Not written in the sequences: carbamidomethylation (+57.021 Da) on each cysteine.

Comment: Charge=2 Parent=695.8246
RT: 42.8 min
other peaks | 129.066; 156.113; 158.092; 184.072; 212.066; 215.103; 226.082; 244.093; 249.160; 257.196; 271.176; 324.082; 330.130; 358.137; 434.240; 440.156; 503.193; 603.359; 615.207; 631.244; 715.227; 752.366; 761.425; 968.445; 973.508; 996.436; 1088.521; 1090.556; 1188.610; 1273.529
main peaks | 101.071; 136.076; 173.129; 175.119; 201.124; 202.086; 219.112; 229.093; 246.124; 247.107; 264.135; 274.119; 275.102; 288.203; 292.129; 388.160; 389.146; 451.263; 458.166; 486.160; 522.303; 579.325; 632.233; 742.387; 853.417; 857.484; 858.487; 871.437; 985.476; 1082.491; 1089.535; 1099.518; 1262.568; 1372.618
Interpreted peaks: a(1) = 101.071, int GA = 129.066, Y immonium = 136.076, y(1)-NH3 = 158.092, y(1) = 175.119, int NE-H2O = 226.082, int NN = 229.093, int NE = 244.093, a(2) = 264.135, y(2)-NH3 = 271.176, b(2)-H2O = 274.119, b(2)-NH3 = 275.102, y(2) = 288.203, b(2) = 292.129, int NNE = 358.137, b(3)-H2O = 388.160, b(3)-NH3 = 389.146, y(3)-NH3 = 434.240, y(3) = 451.263, b(4)-NH3 = 503.193, y(4) = 522.303, y(5) = 579.325, b(5)-H2O = 631.244, b(5)-NH3 = 632.233, y(6) = 742.387, y(7)-H2O = 853.417, y(7) = 871.437, y(8)-NH3 = 968.445, y(8) = 985.476, y(9)-NH3 = 1082.491, y(9) = 1099.518, y(10) = 1262.568
Candidate sequences:
#1 QYNNEYGAYLR: 99%
Elemental formula: C62H87N17O20 | Theoretical neutral mass: 1389.6313 Da | Share of listed intensity explained: 59% | Backbone bonds with an ion: 10 of 10 | Protein match: Glucose-1-phosphate thymidylyltransferase (rmlA, A0A0B7GPD2) | Position in protein: 275-285 | Order taken from the database: none

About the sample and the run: Sample conditions: material: cell pellet. Protein cleavage by trypsin. Which instrument? Q Exactive.